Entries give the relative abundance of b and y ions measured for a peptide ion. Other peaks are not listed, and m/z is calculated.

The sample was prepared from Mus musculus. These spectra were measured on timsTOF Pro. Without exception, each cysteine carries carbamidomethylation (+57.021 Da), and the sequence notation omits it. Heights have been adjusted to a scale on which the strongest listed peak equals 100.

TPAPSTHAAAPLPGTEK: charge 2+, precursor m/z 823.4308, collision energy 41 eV
531.277(100) y5
692.336(49) b7
741.414(50) y7
812.451(23) y8
834.410(32) b9
905.448(30) b10

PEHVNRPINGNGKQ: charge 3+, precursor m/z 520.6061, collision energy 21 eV
364.162(47) b3
446.236(83) y4
463.230(29) b4
503.257(31) y5
529.281(45) b9++
549.294(52) y10++
577.273(7) b5
598.828(44) y11++
614.813(33) b11++
617.300(26) y6
643.323(49) b12++
667.358(56) y12++
707.371(100) b13++
731.879(48) y13++
733.374(36) b6
827.437(12) y8

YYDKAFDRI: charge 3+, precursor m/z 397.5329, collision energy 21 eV
375.219(46) y6++
403.230(50) y3
432.732(61) y7++
514.264(41) y8++
550.298(22) y4
621.336(100) y5
749.430(16) y6
864.457(33) y7

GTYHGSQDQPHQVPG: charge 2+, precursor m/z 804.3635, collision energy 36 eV
603.252(66) b6
634.331(94) y6
762.389(100) y7
846.338(69) b8
974.396(76) b9

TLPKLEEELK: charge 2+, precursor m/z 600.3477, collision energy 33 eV
518.282(89) y4
647.325(100) y5
760.409(98) y6
811.456(46) b7
888.504(24) y7
940.499(11) b8
985.556(96) y8
1053.583(12) b9